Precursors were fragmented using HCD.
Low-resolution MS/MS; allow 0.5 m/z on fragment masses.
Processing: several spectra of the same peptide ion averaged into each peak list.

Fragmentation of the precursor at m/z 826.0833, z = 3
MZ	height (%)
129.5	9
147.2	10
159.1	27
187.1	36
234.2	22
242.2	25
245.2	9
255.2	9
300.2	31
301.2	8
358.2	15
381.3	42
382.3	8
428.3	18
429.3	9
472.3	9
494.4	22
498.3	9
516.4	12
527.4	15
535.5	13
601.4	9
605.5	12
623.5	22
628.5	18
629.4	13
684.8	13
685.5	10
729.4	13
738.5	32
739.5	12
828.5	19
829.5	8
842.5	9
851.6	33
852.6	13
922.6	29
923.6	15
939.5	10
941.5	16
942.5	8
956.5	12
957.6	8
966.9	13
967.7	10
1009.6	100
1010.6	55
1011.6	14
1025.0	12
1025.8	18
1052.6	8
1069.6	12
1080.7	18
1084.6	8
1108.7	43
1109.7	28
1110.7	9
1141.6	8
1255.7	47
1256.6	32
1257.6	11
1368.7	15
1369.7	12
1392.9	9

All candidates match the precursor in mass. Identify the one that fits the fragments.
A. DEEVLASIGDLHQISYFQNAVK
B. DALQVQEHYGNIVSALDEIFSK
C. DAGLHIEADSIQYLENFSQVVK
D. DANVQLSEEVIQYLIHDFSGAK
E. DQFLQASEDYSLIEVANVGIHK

B
A count of matched b and y ions gives 7 for A, 22 for B, 6 for C, 6 for D and 4 for E.

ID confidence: very high, 99%
Ion assignments:
147.2  y1
159.1  a2
187.1  b2
234.2  y2
300.2  b3
381.3  y3
382.3  y3 iso1
428.3  b4
494.4  y4
527.4  b5
605.5  y5-H2O
623.5  y5
628.5  b11++
738.5  y6
739.5  y6 iso1
851.6  y7
852.6  y7 iso1
922.6  y8
923.6  y8 iso1
1009.6  y9
1010.6  y9 iso1
1025.0  y18++
1084.6  b9
1108.7  y10
1109.7  y10 iso1
1141.6  b10
1255.7  b11
1256.6  b11 iso1
1368.7  b12
1369.7  b12 iso1
1392.9  y13